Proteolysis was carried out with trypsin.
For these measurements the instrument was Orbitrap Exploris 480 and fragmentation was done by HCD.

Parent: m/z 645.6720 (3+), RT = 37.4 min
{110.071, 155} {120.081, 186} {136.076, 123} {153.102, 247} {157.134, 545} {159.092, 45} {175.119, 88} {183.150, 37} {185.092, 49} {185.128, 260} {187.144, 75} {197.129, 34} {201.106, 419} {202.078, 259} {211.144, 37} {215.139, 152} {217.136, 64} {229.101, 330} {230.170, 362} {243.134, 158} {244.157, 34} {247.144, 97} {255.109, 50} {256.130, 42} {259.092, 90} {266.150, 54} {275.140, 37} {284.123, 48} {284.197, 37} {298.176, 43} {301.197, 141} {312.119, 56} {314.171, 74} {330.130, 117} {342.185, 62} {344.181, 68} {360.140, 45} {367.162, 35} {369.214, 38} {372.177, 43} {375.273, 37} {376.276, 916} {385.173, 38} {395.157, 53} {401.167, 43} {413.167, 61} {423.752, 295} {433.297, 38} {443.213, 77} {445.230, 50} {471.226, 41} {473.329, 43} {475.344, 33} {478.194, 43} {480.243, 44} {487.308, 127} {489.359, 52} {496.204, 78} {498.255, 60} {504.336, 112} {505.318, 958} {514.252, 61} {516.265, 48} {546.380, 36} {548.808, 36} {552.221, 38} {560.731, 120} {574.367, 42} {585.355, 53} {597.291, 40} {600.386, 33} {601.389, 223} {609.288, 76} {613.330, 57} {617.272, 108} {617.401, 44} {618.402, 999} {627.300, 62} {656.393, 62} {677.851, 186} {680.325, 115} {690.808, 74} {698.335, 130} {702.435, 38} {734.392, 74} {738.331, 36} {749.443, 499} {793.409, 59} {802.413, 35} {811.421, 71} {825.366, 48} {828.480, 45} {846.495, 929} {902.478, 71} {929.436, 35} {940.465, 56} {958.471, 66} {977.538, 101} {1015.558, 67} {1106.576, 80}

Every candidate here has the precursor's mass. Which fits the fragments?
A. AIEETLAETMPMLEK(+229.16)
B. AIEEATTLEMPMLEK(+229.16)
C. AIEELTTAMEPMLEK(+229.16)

B. A count of matched b and y ions gives 12 for A, 14 for B and 11 for C.

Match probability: 99%
Ion assignments: [(157.134, "a2"), (185.128, "b2"), (187.144, "int TL-CO"), (197.129, "int TL-H2O"), (201.106, "int MP-CO"), (215.139, "int TL"), (229.101, "int MP"), (230.170, "whole tag"), (243.134, "int IE"), (244.157, "y2-H2O++"), (259.092, "int EE"), (312.119, "int EEA-H2O"), (314.171, "b3"), (330.130, "int EEA"), (342.185, "int PML"), (344.181, "int TLE"), (360.140, "int MPM"), (372.177, "int IEE"), (376.276, "y1"), (423.752, "y5++"), (443.213, "b4"), (445.230, "int TTLE"), (471.226, "int LEMP"), (487.308, "y2-H2O"), (505.318, "y2"), (514.252, "b5"), (597.291, "b6-H2O"), (600.386, "y3-H2O"), (618.402, "y3"), (698.335, "b7-H2O"), (749.443, "y4"), (802.413, "y12-H2O++"), (811.421, "y12++"), (828.480, "y5-H2O"), (846.495, "y5"), (940.465, "b9-H2O"), (958.471, "b9"), (977.538, "y6"), (1106.576, "y7")]